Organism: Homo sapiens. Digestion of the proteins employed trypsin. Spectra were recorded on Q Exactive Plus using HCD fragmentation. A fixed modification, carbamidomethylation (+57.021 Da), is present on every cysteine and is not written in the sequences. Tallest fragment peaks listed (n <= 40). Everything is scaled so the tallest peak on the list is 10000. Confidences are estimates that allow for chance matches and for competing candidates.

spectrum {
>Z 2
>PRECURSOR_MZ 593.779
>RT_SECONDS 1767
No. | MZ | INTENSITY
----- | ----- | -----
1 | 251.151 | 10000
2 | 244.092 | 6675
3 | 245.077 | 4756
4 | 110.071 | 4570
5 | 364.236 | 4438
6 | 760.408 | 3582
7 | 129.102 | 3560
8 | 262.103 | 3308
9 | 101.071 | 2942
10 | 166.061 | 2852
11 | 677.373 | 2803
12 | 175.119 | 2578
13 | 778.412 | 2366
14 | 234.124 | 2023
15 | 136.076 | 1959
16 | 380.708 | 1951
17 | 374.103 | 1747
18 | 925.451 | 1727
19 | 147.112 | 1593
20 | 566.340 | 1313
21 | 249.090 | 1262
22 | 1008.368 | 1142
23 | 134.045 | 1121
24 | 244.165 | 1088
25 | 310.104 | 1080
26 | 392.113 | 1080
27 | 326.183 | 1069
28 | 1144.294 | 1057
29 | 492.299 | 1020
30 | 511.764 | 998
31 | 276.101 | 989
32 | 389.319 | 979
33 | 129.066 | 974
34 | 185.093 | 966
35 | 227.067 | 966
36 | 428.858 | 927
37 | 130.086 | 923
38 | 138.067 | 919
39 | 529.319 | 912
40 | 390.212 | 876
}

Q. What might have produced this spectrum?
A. LHLQGQTM[Oxidation]QD
Confidence in the match: 0.99

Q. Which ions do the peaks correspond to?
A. 101.071 Imm-Q; 110.071 Imm-H; 134.045 y1; 244.092 y2-H2O; 245.077 y2-NH3; 249.090 int TM[Oxidation]; 251.151 b2; 262.103 y2; 276.101 int M[Oxidation]Q; 364.236 b3; 380.708 b7-H2O 2+; 392.113 y3-NH3; 492.299 b4; 677.373 b6; 760.408 b7-H2O; 778.412 b7; 925.451 b8

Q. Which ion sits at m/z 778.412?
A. m/z 778.412 represents b7, namely the first 7 residues (LHLQGQT), charge 1+.